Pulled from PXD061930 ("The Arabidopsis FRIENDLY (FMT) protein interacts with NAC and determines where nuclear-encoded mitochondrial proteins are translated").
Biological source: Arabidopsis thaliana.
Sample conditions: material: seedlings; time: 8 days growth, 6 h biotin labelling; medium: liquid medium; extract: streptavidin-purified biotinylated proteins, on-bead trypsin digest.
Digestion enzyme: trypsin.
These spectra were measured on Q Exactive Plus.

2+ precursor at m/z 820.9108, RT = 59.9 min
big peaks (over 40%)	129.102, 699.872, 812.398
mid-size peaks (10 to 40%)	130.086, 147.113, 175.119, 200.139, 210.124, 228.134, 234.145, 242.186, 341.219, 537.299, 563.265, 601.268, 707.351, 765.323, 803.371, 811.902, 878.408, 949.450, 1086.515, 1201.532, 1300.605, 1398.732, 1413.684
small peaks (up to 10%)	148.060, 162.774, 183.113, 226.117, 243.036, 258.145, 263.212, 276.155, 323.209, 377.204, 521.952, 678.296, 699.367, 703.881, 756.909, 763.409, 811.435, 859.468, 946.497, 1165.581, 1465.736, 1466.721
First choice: QVIVDHALSN(deam)GETEK
Confidence: 99%
Other possibilities: n/a
Modifications: deamidation on N10
Monoisotopic mass: 1639.8053 Da
Matched intensity: 62%
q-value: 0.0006
Order taken from the database: Q1-V2, G11-E12
Peak identities:
- 147.113: y1
- 276.155: y2
- 377.204: y3
- 563.265: y5
- 678.296: y6
- 765.323: y7
- 878.408: y8
- 949.450: y9
- 1086.515: y10
- 1201.532: y11
- 601.268: y11(2+)
- 1300.605: y12
- 1413.684: y13
- 707.351: y13(2+)
- 228.134: b2
- 341.219: b3
- 763.409: b7
- 129.102: y1-H2O
- 130.086: y1-NH3
- 258.145: y2-H2O
- 210.124: b2-H2O
- 323.209: b3-H2O
- 537.299: b5-H2O
- 859.468: b8-NH3
- 946.497: b9-NH3
- 200.139: a2
- 811.902: prec-H2O(2+)
- 812.398: prec-NH3(2+)